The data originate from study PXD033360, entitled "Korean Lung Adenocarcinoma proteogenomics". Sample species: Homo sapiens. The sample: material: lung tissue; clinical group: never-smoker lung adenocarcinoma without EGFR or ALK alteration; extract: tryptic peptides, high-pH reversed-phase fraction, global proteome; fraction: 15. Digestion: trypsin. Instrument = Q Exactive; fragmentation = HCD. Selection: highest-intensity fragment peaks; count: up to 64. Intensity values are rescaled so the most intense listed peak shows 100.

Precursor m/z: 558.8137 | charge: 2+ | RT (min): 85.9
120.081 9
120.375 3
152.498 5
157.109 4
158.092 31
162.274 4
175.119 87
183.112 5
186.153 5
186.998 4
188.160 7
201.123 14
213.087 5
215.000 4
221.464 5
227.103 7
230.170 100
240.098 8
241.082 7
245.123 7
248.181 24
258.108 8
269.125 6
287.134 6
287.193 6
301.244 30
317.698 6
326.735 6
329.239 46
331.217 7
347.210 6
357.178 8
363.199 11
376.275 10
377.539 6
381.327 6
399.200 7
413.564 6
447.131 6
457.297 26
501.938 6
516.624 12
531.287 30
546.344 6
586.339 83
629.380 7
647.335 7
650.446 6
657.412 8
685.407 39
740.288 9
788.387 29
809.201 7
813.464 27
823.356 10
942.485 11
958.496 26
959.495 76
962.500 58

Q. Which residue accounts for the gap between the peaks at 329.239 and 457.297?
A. The match is glutamine (Q): gap 128.058, residue mass 128.059.

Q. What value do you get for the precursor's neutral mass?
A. The calculation (m/z − 1.00728) × 2 returns 1115.613 Da.

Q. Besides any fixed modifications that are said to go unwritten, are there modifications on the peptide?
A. Yes, the following: a TMT 6/10/11-plex tag on the N-terminus.

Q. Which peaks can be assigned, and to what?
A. y1-18 at 157.109; y1-17 at 158.092; y1 at 175.119; tag ion at 230.170; QE-18 internal at 240.098; QE internal at 258.108; y2-17 at 287.134; a1 at 301.244; b1 at 329.239; QEV internal at 357.178; b2 at 457.297; y4 at 531.287; b3 at 586.339; a4 at 657.412; b4 at 685.407; y6 at 788.387; b5 at 813.464

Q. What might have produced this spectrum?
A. (tmt)-VQEVQER
Probability correct: 0.95